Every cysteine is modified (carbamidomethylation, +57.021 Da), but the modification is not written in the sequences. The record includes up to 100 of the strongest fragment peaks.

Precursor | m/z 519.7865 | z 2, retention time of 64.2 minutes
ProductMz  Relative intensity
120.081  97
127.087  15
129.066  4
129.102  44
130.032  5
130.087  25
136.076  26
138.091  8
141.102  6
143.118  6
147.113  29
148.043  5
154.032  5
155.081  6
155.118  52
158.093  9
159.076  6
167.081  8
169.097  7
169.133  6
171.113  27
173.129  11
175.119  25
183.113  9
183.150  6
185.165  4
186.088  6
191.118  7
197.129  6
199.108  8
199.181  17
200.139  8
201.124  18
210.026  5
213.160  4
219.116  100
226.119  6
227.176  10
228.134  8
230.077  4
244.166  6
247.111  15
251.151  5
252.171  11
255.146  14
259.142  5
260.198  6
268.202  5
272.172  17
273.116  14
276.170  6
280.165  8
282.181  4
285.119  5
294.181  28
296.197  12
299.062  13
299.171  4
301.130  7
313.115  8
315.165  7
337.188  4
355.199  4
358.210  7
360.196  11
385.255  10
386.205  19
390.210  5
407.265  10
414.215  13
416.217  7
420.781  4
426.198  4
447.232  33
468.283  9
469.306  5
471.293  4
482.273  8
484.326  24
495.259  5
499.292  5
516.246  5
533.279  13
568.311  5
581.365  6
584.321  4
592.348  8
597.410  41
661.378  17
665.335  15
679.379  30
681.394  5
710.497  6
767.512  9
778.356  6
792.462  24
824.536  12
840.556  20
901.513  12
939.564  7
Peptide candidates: {"M[Oxidation]VISANLFK": 0.99}
Calculated monoisotopic mass: 1037.5580 Da | Bonds covered: 6 of 8 | Observed mass: 1037.558 Da
Fragment annotation: 219.116: a2, 120.081: Imm-F, 129.102: y1-H2O, 447.232: b4, 679.379: y6, 147.113: y1, 294.181: y2, 130.087: y1-NH3, 792.462: y7, 386.205: ISAN internal, 247.111: b2, 296.197: b3-CH4SO, 360.196: b3, 407.265: y3, 183.113: b2-CH4SO, 592.348: y5, 276.170: y2-H2O, 681.394: b7-CH4SO, 568.311: b6-CH4SO, 299.171: ANL internal

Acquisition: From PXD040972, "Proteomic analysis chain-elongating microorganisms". The sample: organism: Clostridium kluyveri-dominated enrichment culture; material: cell pellet; medium: mineral medium. enzyme=trypsin. Run on Q Exactive, fragmented with HCD.